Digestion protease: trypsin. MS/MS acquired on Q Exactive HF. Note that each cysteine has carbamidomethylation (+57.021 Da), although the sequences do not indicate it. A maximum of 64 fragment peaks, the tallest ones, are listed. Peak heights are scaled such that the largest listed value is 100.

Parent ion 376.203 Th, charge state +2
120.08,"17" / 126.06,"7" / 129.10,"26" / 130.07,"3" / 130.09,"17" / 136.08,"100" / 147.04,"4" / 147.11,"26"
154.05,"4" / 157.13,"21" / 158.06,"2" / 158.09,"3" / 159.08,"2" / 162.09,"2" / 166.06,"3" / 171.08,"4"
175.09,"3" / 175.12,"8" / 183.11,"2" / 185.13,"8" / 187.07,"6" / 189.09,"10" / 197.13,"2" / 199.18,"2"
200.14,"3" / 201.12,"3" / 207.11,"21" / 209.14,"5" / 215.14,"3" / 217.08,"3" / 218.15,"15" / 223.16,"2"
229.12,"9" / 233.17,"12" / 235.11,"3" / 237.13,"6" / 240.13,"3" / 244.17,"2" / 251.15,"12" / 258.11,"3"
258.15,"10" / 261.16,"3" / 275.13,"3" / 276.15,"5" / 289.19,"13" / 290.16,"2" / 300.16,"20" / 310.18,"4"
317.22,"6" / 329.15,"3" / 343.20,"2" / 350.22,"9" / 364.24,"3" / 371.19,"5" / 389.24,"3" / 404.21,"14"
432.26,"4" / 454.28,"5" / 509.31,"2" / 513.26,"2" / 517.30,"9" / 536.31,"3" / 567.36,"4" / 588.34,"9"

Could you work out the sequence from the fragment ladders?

The precursor, m/z 376.203 with charge state 2+, has neutral mass 750.391 Da.

y ladder, starting at 19.018 for water plus a proton, read from the C-terminus:
y1 147.11: +128.09 = K
y2 218.15: +71.04 = A
y3 289.19: +71.04 = A
y4 404.21: +115.02 = D
y5 517.30: +113.09 = L/I
y6 588.34: +71.04 = A
Gap between the last y ion and the whole peptide (MH+): 163.06 = Y

This spectrum was matched to YAIDAAK, which has a computed mass of 750.391 Da. The ladders do not distinguish L from I.

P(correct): 99%
Fragment ions: 129.10 [y1-H2O], 130.09 [y1-NH3], 136.08 [imm(Y)], 147.11 [y1], 157.13 [int AI-CO], 159.08 [int DA-CO], 185.13 [int AI], 187.07 [int DA], 200.14 [y2-H2O], 201.12 [y2-NH3], 207.11 [a2], 218.15 [y2], 229.12 [int ID], 235.11 [b2], 258.11 [int DAA], 289.19 [y3], 300.16 [int AID], 371.19 [int AIDA], 404.21 [y4], 517.30 [y5], 588.34 [y6]